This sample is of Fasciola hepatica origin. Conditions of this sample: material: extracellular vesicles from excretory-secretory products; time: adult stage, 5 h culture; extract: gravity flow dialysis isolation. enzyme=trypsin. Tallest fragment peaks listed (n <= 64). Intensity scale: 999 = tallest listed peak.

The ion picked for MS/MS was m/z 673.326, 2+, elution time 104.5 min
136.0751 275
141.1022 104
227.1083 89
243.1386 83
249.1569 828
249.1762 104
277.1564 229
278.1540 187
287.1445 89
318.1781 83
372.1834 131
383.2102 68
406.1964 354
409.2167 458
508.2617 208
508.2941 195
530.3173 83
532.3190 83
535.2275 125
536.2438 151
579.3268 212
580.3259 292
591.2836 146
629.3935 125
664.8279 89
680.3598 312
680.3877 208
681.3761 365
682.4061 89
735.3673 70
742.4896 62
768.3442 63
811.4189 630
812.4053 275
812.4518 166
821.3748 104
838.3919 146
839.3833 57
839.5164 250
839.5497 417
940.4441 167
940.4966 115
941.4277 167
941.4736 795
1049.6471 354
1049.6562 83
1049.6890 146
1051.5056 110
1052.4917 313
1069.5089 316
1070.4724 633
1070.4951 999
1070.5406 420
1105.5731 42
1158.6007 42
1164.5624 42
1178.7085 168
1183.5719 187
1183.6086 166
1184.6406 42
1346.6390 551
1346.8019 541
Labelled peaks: 409.2167 is y3 +FSR, 508.2941 is y4 +V, 579.3268 is y5 +A, 680.3598 is y6 +T, 811.4189 is y7 +M, 940.4441 is y8 +E, 1069.5089 is y9 +E, 277.1564 is b2 +YL, 406.1964 is b3 +E, 1051.5056 is y9-H2O, 1052.4917 is y9-NH3, 1164.5624 is y10-H2O, 249.1569 is a2, 136.0751 is imm(Y)
Putative peptide: YLEEMTAVFSR
Est. probability: 0.99
PTMs: none
Monoisotopic mass: 1344.6384 Da
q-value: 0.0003
Stretches of unproven order: Y1-L2, F9-R11